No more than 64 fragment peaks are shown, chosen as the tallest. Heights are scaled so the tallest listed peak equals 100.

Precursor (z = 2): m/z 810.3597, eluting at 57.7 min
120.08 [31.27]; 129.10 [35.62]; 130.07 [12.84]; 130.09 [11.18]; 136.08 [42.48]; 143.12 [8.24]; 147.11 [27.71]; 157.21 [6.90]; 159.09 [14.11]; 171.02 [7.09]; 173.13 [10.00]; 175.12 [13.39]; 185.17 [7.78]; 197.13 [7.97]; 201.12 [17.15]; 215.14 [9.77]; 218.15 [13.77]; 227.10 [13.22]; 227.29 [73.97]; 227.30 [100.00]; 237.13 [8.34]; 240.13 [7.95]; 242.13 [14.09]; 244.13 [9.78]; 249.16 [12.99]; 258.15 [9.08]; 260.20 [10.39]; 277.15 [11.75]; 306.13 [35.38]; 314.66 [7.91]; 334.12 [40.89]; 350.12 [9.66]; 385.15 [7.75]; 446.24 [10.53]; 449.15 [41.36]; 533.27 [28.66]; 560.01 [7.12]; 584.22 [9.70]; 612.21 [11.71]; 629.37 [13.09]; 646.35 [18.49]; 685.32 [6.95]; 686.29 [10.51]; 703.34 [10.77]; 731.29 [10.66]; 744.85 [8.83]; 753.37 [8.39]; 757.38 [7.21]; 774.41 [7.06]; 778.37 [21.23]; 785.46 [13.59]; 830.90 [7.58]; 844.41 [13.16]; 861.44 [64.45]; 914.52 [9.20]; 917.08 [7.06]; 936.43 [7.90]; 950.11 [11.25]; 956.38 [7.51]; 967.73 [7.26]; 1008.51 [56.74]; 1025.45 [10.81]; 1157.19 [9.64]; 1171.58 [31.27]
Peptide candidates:
  M(+15.99)WDYFSQLSNNAK [tentative]
  MW(+15.99)DYFSQLSNNAK [speculative]
Species: Homo sapiens
Observed mass: 1618.705 Da
Identified fragments for the first candidate: 861.44 = y8+, 1008.51 = y9+, 136.08 = immonium Y, 449.15 = b3+, 334.12 = b2+, 129.10 = y1-H2O+, 306.13 = a2+, 120.08 = immonium F, 1171.58 = y10+, 533.27 = y5+, 147.11 = y1+, 778.37 = precursor-CH4SO++, 646.35 = y6+, 201.12 = y2-NH3+, 159.09 = immonium W, 218.15 = y2+, 844.41 = y8-NH3+, 612.21 = b4+, 130.09 = y1-NH3+, 446.24 = y4+, 584.22 = a4+, 385.15 = b3-CH4SO+, 757.38 = y7-NH3+, 774.41 = y7+

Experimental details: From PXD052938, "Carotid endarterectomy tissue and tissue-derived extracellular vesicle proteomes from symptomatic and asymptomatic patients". Sample origin: Homo sapiens. The peptides result from digestion with trypsin. Instrument used: Orbitrap Exploris 480. Fragmentation used: HCD.